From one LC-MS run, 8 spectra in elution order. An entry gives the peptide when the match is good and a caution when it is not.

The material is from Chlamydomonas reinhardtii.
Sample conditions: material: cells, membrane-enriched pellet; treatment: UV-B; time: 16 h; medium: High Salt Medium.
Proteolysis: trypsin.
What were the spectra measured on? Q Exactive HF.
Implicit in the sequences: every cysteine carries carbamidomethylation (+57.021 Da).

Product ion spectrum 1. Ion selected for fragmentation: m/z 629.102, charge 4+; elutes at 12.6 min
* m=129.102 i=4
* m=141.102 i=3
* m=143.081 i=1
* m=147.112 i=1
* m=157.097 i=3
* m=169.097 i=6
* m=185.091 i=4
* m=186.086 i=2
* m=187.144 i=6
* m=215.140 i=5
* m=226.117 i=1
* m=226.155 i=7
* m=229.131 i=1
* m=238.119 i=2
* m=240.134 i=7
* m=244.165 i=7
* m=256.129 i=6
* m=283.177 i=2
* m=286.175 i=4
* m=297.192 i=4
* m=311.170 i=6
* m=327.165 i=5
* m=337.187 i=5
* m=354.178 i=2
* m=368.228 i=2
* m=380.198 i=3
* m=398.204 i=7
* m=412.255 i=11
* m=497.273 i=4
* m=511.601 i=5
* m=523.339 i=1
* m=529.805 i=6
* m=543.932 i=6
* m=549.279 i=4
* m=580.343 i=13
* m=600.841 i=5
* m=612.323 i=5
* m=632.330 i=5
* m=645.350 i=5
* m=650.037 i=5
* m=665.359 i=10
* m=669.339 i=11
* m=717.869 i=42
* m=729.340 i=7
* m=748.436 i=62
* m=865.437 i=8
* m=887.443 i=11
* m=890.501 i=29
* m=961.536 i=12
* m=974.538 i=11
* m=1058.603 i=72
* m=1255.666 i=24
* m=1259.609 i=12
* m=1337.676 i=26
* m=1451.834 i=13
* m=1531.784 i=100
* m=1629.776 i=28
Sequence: SPAAAPAPAKAEPAPKPAAAPAPAPAPK
Match confidence: 0.99
Chemical formula: C115H185N31O32
Monoisotopic mass: 2512.3802 Da
Bond coverage: 14 of 27
Peak labels:
y1-18 129.10
PA-28 internal 141.10
AA internal 143.08
y1 147.11
a2 157.10
PA internal 169.10
b2 185.09
y2-18 226.16
b3-18 238.12
PAA internal 240.13
y2 244.17
b3 256.13
y3-18 297.19
PAAA internal 311.17
b4 327.17
APAP internal 337.19
APAK internal 368.23
b5-18 380.20
b5 398.20
y4 412.26
PAKAE internal 497.27
y12^2 529.81
y6 580.34
b22^3 645.35
y21^3 650.04
y8 748.44
y10 890.50
y11 961.54
y21^2 974.54
y12 1058.60
y16 1451.83

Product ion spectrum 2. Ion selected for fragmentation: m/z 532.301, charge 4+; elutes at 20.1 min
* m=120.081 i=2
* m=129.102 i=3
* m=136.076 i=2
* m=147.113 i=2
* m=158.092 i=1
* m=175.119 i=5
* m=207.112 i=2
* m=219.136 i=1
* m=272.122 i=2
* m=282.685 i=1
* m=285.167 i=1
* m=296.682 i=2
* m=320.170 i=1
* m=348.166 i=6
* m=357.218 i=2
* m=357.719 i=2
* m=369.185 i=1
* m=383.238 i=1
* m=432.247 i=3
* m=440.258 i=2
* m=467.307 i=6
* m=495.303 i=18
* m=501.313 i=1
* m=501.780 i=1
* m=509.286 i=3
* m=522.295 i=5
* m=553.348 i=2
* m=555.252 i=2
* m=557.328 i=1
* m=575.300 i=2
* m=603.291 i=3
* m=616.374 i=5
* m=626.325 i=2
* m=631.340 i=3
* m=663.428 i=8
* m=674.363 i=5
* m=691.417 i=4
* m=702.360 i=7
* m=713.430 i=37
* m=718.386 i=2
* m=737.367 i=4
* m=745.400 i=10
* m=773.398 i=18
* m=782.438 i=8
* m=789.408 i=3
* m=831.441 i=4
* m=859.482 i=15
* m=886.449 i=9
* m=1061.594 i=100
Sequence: AGRPIPVPGSGQQVTQLGHVK
Match confidence: 0.90
Chemical formula: C93H156N30O27
Monoisotopic mass: 2125.1756 Da
Bond coverage: 9 of 20
Peak labels:
y1-18 129.10
y1 147.11
b3 285.17
b6^2 296.68
y3 383.24
y4 440.26
a5 467.31
b5 495.30
y5 553.35
a7 663.43
b7 691.42
y14^2 718.39
y7 782.44

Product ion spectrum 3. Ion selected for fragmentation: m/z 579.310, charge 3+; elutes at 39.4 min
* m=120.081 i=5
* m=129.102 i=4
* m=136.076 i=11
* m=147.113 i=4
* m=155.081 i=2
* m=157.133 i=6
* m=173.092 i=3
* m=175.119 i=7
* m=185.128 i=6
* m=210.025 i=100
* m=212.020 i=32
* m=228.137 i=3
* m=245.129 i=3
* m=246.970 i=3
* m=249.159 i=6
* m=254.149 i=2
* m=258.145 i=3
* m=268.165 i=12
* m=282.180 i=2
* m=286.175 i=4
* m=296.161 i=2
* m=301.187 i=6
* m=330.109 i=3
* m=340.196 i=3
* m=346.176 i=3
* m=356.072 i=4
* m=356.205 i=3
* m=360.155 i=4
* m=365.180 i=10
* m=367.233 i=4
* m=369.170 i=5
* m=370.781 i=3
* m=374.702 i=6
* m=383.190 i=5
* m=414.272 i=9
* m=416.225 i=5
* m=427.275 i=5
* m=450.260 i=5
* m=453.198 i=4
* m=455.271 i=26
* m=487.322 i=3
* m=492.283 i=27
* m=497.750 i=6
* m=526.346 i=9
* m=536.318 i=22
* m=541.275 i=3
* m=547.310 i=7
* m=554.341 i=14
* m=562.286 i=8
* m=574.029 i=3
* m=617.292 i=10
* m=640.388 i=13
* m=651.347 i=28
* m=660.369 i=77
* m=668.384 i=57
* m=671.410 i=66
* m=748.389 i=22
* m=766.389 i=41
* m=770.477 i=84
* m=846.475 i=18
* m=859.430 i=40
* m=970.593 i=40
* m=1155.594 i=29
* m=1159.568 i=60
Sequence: unidentified

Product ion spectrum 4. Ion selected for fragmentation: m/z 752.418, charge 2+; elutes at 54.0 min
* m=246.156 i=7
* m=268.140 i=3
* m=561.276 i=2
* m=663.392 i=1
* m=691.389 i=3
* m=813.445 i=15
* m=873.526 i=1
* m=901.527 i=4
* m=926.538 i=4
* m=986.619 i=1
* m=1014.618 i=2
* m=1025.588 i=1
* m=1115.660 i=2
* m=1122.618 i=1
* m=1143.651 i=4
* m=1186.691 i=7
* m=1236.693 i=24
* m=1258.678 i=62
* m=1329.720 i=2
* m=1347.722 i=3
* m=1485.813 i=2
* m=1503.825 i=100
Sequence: (-17.03)-QRPNVIPIIEDAR
Match confidence: 0.99
Chemical formula: C66H110N20O20
Monoisotopic mass: 1502.8205 Da
Bond coverage: 8 of 12
Peak labels:
y2 246.16
b2 268.14
b5-17 561.28
a6 663.39
b6 691.39
y7 813.45
a8 873.53
b8 901.53
y8 926.54
a9 986.62
b9 1014.62
a10 1115.66
y10-17 1122.62
b10 1143.65
y11 1236.69
b11 1258.68
b12 1329.72
precursor 1503.83

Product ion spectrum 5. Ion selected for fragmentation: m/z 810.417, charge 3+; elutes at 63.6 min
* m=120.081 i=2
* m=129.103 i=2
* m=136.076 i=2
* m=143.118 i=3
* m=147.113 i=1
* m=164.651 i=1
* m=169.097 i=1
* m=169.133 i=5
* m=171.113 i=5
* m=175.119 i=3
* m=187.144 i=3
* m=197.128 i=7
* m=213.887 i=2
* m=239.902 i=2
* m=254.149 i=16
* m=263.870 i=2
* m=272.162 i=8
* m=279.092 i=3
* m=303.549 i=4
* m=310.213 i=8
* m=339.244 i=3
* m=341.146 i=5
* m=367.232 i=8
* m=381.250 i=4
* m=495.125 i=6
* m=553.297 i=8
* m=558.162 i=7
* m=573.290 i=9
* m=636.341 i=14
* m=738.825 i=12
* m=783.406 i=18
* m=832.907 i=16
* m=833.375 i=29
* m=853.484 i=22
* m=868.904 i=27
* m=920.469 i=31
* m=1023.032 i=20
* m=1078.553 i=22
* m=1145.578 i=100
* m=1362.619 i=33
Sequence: AVTIPVIASSGAGCPQHFSQVFR
Match confidence: 0.90
Chemical formula: C108H169N31O31S
Monoisotopic mass: 2428.2321 Da
Bond coverage: 8 of 22
Peak labels:
Imm-F 120.08
a2 143.12
PV-28 internal 169.13
b2 171.11
y1 175.12
PV internal 197.13
b3-18 254.15
b3 272.16
IPV internal 310.21
b4-18 367.23
PVIA internal 381.25
y9^2 573.29
y5 636.34
y6 783.41
y7 920.47
y9 1145.58
y11 1362.62

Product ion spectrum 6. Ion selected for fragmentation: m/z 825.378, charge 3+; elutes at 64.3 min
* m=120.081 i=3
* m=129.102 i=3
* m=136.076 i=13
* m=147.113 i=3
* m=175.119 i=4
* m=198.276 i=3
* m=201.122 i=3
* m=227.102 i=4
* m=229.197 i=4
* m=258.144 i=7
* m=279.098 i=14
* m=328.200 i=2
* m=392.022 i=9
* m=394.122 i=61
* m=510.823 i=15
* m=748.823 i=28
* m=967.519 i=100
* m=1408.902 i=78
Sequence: YDDLPEM(+15.99)AFYM(+15.99)VGGIHEVVEK
Match confidence: 0.60
Peak labels:
Imm-F 120.08
y1-18 129.10
Imm-Y 136.08
y1 147.11
PE internal 227.10
y2-18 258.14
b2 279.10
b3 394.12
y9 967.52

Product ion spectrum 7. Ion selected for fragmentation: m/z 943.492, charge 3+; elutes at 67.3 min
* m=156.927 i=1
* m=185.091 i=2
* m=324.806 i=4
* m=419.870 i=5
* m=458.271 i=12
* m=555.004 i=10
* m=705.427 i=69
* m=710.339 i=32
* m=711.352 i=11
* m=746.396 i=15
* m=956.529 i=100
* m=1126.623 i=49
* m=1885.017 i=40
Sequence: AQAEAPAAPAADTPGGAALAVAPLGPQFAAR
Match confidence: 0.60
Peak labels:
b8 710.34
y7 746.40
y9 956.53
y11 1126.62

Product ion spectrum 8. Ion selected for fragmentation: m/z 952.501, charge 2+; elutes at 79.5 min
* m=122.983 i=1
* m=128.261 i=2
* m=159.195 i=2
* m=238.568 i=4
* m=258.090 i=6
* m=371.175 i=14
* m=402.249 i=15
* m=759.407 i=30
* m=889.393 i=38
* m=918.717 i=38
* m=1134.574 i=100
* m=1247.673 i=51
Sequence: SKAPCIIFIDEIDAVGR
Match confidence: 0.90
Chemical formula: C84H138N22O26S
Monoisotopic mass: 1902.9873 Da
Bond coverage: 4 of 16
Peak labels:
PC internal 258.09
PCI internal 371.18
y4 402.25
y7 759.41
y10 1134.57
y11 1247.67